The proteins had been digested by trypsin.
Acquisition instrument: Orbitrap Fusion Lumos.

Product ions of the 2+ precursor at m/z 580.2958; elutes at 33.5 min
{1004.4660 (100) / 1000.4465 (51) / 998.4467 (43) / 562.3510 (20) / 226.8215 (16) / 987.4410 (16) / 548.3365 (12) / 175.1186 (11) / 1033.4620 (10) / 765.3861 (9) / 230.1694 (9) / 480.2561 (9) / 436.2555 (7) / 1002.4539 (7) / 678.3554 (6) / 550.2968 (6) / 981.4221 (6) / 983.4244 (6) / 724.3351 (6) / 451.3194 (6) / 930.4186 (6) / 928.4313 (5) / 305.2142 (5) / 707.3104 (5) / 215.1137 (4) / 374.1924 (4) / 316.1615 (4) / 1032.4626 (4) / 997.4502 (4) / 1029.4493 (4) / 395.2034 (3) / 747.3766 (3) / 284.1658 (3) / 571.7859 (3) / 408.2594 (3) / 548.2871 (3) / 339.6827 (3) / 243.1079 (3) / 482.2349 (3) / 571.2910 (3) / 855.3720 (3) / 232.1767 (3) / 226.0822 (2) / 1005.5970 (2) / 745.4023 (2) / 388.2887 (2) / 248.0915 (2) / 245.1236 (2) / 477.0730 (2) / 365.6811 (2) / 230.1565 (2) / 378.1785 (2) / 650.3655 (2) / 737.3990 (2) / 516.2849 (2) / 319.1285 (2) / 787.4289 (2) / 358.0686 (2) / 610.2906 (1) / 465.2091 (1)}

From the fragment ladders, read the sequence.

The precursor ion (m/z 580.2958, charge 2+) has a neutral mass of 1158.577 Da.

y series, read from the C-terminus, beginning at water plus a proton (19.018):
y1 175.1186: +156.1008 = R
y3 395.2034: +220.0848 = possibly G + Y
y4 482.2349: +87.0315 = S
y5 610.2906: +128.0557 = Q
y6 724.3351: +114.0445 = N
Intact peptide (MH+) less the final y ion: 435.25 = M with the terminal +304.21

b ladder (N-terminus first), start = proton (1.007):
b1 436.2555: +435.2482 = M with the terminal +304.21
b2 550.2968: +114.0413 = N
b3 678.3554: +128.0586 = Q
b4 765.3861: +87.0307 = S
(MH+ - H2O) less the final b ion: 376.19 = a stretch of undetermined residues

From these steps alone: (tmtpro)-MNQS<220.0848>R.

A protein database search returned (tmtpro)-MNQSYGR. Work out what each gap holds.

YG accounts for the 220.0848 gap (calc. 220.085).
Peptide mass: 1158.578 Da (calculated).

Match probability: 99%
Assigned peaks:
175.1186,y1
215.1137,y2-NH3
305.2142,whole tag
378.1785,y3-NH3
395.2034,y3
408.2594,a1
436.2555,b1
465.2091,y4-NH3
482.2349,y4
550.2968,b2
571.2910,precursor-H2O++
571.7859,precursor-NH3++
610.2906,y5
650.3655,a3
678.3554,b3
707.3104,y6-NH3
724.3351,y6
747.3766,b4-H2O
765.3861,b4